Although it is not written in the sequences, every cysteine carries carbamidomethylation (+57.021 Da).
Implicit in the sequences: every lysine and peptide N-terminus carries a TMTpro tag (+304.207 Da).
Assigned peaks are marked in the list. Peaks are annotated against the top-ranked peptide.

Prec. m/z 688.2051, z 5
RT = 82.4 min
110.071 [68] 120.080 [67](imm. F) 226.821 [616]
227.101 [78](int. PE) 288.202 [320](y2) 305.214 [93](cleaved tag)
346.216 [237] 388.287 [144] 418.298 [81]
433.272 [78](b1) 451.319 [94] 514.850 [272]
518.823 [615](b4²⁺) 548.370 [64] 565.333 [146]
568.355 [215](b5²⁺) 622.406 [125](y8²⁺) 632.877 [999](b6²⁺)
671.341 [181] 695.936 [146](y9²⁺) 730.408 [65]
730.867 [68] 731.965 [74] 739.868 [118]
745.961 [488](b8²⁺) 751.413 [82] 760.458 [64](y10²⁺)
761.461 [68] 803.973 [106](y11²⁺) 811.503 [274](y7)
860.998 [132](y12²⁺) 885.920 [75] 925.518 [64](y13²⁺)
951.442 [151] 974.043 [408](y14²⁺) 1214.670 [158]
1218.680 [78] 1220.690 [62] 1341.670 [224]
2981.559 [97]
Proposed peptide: QGNKVELLPENSEFKPIVVDLR (prob. 99%)
Modifications: only the fixed ones
Elemental formula: C137[13C]21H261N33[15N]6O44
Precursor mass error: -0.6 ppm
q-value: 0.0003
Residues whose order the peaks leave open: G2-K4, P16-D20, L21-R22

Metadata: Cleavage enzyme: trypsin. For these measurements the instrument was Orbitrap Fusion Lumos.